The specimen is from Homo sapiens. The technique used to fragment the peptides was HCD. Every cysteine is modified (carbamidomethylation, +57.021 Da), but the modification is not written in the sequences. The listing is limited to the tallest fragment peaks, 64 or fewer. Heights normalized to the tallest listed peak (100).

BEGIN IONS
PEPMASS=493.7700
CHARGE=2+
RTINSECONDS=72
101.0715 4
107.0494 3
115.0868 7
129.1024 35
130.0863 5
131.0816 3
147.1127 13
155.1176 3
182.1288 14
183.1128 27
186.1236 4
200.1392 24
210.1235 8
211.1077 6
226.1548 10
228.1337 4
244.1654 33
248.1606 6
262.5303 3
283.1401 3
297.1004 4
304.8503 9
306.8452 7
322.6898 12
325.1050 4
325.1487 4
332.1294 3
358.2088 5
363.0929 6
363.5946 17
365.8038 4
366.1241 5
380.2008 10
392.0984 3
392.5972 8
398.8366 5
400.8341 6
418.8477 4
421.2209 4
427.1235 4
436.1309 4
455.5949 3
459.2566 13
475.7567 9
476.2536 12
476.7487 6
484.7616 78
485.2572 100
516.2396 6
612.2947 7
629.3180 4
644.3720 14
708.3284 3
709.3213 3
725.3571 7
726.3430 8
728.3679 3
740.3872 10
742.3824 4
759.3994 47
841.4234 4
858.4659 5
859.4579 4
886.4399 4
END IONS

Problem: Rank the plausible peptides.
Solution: QVDGKTNPK
P(correct): 99%

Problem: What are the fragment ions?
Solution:
m/z 147.11: y_1
m/z 244.17: y_2
m/z 358.21: y_3
m/z 459.26: y_4
m/z 644.37: y_6
m/z 322.69: y_6++
m/z 759.40: y_7
m/z 380.20: y_7++
m/z 858.47: y_8
m/z 228.13: b_2
m/z 629.32: b_6
m/z 129.10: y_1-H2O
m/z 130.09: y_1-NH3
m/z 226.15: y_2-H2O
m/z 421.22: y_8-NH3++
m/z 210.12: b_2-H2O
m/z 211.11: b_2-NH3
m/z 325.15: b_3-H2O
m/z 612.29: b_6-NH3
m/z 725.36: b_7-H2O
m/z 726.34: b_7-NH3
m/z 101.07: a_1
m/z 200.14: a_2
m/z 484.76: precursor-H2O++
m/z 485.26: precursor-NH3++
m/z 186.12: int(GK)